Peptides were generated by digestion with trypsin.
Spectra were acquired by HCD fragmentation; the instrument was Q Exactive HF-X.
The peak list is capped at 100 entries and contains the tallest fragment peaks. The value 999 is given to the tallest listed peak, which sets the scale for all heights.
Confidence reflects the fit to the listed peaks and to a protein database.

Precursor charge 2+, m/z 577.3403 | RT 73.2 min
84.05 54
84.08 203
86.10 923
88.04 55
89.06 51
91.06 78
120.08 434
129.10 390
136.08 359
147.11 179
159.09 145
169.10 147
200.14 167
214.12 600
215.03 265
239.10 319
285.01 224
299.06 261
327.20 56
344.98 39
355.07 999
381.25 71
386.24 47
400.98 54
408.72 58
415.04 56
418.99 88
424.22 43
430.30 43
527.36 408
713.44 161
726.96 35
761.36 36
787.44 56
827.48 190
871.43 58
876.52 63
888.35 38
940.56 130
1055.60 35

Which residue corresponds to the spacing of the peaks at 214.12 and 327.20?
Observed difference: 113.08. Matching residue: leucine or isoleucine (L/I). Residue mass: 113.08.

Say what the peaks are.
y1	147.11
y4	430.30
y5	527.36
y6	713.44
y7	827.48
y8	940.56
b2	214.12
b3	327.20
y1-18	129.10
b4-17	424.22
int. PGLL	381.25
K-17 immonium	84.08
L/I immonium	86.10
W immonium	159.09

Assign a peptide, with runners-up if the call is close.
VNINWPGLLK
Confidence in the match: confident, 99%
Also possible: none found

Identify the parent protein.
Hsp70 nucleotide exchange factor FES1 (PF3D7_0410600, Q9U0I2), residues 2 to 11.

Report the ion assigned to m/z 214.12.
That's b2 at m/z 214.12, in other words the first 2 residues (VN), charge 1+.

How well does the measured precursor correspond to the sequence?
The error is +0.4 ppm, given a calculated m/z of 577.3400.